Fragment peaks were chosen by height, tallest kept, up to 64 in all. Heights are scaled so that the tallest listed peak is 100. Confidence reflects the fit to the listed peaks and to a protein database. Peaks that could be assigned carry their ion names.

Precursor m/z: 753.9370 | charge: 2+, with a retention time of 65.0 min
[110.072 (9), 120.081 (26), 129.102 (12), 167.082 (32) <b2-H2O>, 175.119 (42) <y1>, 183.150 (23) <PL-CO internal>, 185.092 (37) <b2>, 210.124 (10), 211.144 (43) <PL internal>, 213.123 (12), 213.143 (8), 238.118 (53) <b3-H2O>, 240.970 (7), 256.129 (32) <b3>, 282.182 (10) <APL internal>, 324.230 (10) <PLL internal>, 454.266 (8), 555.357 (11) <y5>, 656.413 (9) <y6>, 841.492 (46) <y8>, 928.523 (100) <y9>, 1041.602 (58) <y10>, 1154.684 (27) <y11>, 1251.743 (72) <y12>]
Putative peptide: PSAPLLSGQTPLAVR (99%)
Modifications: none | Chemical formula: C67H115N19O20 | Calculated mass: 1505.8566 Da | Cleavages seen: 9 of 14 | Precursor neutral mass: 1505.859 Da | Specificity: one end was not made by the enzyme | Stretches of unproven order: P1-S2, G8-Q9, P11-V14

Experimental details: Sample source (organism): Microbacterium sp. Conditions of this sample: strain: HG3. Proteolysis was carried out with trypsin. Measurements were performed with Q Exactive HF as the instrument.